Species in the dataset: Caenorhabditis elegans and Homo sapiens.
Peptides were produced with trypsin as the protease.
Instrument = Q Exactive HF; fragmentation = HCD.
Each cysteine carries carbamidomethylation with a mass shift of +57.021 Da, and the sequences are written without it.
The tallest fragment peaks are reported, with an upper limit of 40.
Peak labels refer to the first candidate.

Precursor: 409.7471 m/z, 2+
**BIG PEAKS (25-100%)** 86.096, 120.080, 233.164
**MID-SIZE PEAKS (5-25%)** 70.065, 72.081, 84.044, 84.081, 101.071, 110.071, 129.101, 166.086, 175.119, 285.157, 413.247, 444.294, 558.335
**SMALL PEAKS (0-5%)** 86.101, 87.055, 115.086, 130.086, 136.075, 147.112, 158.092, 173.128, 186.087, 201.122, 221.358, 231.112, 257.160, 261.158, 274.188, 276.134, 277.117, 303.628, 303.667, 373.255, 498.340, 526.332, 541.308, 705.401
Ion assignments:
175.119  y1
274.188  y2
373.255  y3
444.294  y4
558.335  y5
705.401  y6
261.158  b2
158.092  y1-17
257.160  y2-17
541.308  y5-17
233.164  a2
186.087  int. NA
285.157  int. NAV
72.081  immonium V
86.096  immonium L/I
87.055  immonium N
120.080  immonium F
Match: LFNAVVR
Match probability: 99%
Calculated monoisotopic mass: 817.4810 Da; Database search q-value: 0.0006; Protein: BTB/POZ domain-containing protein 2 (BTBD2, Q9BX70); Location: 282-288; Organism: Homo sapiens; Precursor neutral mass: 817.480 Da